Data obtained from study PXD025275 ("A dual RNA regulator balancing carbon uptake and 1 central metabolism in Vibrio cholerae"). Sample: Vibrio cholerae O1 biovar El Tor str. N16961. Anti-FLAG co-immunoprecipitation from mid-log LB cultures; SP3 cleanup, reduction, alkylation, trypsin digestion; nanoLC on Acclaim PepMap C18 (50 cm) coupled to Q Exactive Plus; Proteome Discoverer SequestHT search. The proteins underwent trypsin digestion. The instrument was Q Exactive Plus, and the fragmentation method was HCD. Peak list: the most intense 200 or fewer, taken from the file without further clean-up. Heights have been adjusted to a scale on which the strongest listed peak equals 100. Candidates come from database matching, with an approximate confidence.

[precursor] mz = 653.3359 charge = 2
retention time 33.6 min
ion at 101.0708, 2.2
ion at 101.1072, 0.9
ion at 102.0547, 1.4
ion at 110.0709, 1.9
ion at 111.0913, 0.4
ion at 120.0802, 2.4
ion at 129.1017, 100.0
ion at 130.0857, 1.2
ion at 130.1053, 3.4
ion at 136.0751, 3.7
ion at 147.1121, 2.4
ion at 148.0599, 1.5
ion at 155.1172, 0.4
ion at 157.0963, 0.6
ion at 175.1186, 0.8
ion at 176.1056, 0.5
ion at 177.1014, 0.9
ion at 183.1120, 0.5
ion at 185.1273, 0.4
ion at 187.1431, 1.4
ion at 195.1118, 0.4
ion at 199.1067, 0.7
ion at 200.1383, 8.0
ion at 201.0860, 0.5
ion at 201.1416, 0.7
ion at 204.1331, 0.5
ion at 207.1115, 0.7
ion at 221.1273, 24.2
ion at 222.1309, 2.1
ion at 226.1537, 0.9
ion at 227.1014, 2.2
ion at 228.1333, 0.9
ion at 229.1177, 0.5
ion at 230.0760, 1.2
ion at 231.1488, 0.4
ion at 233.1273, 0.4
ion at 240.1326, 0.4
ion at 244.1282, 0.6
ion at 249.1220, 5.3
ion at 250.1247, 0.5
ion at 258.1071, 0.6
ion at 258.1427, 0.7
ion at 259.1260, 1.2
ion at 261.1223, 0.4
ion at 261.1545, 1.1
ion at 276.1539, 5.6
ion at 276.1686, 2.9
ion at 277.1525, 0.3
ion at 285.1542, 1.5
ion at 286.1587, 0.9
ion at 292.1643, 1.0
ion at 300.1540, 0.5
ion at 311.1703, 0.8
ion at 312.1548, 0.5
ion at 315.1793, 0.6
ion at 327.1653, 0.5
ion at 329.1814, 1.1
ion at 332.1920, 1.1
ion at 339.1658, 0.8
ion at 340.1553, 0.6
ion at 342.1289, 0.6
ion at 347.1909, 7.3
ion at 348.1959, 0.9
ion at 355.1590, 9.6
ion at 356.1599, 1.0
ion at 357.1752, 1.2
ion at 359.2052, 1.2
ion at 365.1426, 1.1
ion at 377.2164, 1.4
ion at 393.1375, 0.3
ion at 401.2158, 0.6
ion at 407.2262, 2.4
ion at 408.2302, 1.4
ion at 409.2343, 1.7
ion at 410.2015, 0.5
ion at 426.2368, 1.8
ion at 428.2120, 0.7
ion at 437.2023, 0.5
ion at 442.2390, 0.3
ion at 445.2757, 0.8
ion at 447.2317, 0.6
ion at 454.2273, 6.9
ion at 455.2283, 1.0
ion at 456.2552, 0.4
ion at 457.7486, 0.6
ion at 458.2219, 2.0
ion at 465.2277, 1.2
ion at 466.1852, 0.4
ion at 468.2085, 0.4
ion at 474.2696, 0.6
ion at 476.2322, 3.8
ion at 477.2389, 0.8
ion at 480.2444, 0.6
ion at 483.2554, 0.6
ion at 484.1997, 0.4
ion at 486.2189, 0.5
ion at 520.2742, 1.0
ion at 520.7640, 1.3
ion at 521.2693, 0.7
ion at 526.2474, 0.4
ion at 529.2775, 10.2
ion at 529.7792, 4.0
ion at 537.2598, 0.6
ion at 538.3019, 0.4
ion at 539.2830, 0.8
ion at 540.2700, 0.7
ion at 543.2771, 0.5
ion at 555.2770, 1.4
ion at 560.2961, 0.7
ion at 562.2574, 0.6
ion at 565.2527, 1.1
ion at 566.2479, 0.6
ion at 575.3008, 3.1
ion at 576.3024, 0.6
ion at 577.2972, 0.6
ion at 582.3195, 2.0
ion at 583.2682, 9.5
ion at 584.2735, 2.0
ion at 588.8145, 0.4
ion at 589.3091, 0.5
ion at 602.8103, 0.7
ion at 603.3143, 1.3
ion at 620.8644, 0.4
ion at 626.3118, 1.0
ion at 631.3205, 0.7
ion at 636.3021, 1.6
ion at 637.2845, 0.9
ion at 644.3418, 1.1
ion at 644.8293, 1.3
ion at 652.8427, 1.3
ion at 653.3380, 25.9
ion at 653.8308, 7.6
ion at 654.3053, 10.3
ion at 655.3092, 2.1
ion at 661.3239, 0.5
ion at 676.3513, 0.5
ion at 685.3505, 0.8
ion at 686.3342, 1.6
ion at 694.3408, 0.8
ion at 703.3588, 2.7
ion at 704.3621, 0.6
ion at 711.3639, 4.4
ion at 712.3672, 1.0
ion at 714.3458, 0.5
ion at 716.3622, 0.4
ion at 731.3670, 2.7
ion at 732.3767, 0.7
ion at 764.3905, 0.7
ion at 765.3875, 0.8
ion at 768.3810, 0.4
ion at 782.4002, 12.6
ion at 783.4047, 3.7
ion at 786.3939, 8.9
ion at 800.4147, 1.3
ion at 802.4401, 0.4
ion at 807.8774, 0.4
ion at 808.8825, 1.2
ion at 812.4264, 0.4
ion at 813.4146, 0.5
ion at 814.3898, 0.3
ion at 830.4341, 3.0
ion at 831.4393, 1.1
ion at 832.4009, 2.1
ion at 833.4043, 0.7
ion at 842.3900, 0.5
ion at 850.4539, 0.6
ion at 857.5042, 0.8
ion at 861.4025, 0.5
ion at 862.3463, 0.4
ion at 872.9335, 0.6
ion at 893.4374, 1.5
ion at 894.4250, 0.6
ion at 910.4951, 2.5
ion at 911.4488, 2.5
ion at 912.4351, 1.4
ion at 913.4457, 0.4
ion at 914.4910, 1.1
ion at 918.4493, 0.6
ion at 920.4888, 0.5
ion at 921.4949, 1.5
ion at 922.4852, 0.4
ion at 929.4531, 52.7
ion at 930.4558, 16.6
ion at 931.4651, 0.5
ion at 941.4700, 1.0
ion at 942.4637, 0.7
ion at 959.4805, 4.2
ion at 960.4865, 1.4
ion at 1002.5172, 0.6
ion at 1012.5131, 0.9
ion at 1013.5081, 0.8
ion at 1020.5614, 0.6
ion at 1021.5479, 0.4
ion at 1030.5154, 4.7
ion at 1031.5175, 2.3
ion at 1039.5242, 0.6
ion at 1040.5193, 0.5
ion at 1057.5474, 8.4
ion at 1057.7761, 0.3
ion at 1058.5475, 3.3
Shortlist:
* TFKPEQVEAKE (prob. 99%)
Mass error: -3.0 ppm
Bond coverage: 10 of 10
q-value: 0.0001
From protein: Na(+)-translocating NADH-quinone reductase subunit D (nqrD, Q9X4Q6)
Organism: Vibrio cholerae
Neutral mass: 1304.657 Da
Residues the ladder does not order: none
Peak annotations: imm. Q = 101.0708, imm. K = 101.1072, imm. E = 102.0547, imm. F = 120.0802, y1 = 148.0599, internal PE-CO = 199.1067, internal AK = 200.1383, internal EA = 201.0860, internal AK 13C = 201.1416, a2 = 221.1273, a2 13C = 222.1309, internal KP = 226.1537, internal PE = 227.1014, internal QV = 228.1333, internal VE = 229.1177, b2 = 249.1220, b2 13C = 250.1247, internal EQ = 258.1071, y2-H2O = 258.1427, y2-NH3 = 259.1260, y2 = 276.1539, internal FK = 276.1686, internal VEA = 300.1540, y3-H2O = 329.1814, internal EQV-H2O = 339.1658, y3 = 347.1909, y3 13C = 348.1959, internal PEQ = 355.1590, internal PEQ 13C = 356.1599, internal EQV = 357.1752, b3-H2O = 359.2052, b3 = 377.2164, internal QVEA = 428.2120, internal PEQV = 454.2273, internal PEQV 13C = 455.2283, b4-H2O = 456.2552, y4-H2O = 458.2219, y8²⁺ = 465.2277, b4 = 474.2696, y4 = 476.2322, y4 13C = 477.2389, b8²⁺ = 480.2444, internal KPEQ = 483.2554, internal EQVE = 486.2189, y9-H2O²⁺ = 520.2742, y9-NH3²⁺ = 520.7640, y9-NH3²⁺ 13C = 521.2693, y9²⁺ = 529.2775, y9²⁺ 13C = 529.7792, y5 = 575.3008, y5 13C = 576.3024, internal PEQVE = 583.2682, internal PEQVE 13C = 584.2735, y10²⁺ = 602.8103, b5 = 603.3143, precursor²⁺ = 653.3380, internal PEQVEA = 654.3053, internal PEQVEA 13C = 655.3092, y6-H2O = 685.3505, y6-NH3 = 686.3342, y6 = 703.3588, y6 13C = 704.3621, b6-NH3 = 714.3458, b6 = 731.3670, b6 13C = 732.3767, a7 = 802.4401, b7-H2O = 812.4264, b7-NH3 = 813.4146, y7-H2O = 814.3898, b7 = 830.4341, b7 13C = 831.4393, y7 = 832.4009, y7 13C = 833.4043, y8-H2O = 911.4488, y8-NH3 = 912.4351, y8-NH3 13C = 913.4457, y8 = 929.4531, y8 13C = 930.4558, y8 13C2 = 931.4651, b8-H2O = 941.4700, b8 = 959.4805, b8 13C = 960.4865, a9 = 1002.5172, b9-H2O = 1012.5131, b9-H2O 13C = 1013.5081, b9 = 1030.5154, b9 13C = 1031.5175, y9 = 1057.5474, y9 13C = 1058.5475